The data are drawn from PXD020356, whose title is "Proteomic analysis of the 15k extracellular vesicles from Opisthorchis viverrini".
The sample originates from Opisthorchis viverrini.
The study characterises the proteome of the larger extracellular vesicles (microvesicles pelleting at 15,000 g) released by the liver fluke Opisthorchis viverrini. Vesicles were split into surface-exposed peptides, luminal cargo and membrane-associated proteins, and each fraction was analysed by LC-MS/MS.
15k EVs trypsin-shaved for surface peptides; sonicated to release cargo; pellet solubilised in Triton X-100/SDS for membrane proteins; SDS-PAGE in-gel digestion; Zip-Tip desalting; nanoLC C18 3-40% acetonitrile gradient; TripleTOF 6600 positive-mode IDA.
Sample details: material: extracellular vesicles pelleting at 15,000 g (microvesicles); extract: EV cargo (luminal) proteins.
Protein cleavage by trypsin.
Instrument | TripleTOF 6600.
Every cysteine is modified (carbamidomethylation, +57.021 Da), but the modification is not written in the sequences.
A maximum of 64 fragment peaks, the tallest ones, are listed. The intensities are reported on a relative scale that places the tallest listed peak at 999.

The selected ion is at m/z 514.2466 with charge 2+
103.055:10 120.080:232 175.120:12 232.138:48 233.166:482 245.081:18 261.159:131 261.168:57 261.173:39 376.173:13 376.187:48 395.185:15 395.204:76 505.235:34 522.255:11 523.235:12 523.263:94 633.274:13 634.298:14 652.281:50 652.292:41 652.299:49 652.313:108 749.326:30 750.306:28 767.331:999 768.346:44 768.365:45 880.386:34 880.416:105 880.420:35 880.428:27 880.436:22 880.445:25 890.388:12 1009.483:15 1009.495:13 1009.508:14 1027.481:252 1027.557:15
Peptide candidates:
- FLDEQYGR	0.99
Modifications: none | Elemental formula: C46H66N12O15 | Calculated monoisotopic mass: 1026.4771 Da | Matched intensity: 79% | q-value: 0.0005 | Neutral mass: 1026.479 Da
Fragment assignments:
120.080 → imm F
175.120 → y(1)
232.138 → y(2)
233.166 → a(2)
261.159 → b(2)
376.187 → b(3)
395.204 → y(3)
505.235 → b(4)
523.263 → y(4)
634.298 → y(5)-H2O
652.299 → y(5)
749.326 → y(6)-H2O
750.306 → y(6)-NH3
767.331 → y(6)
880.416 → y(7)
1027.481 → p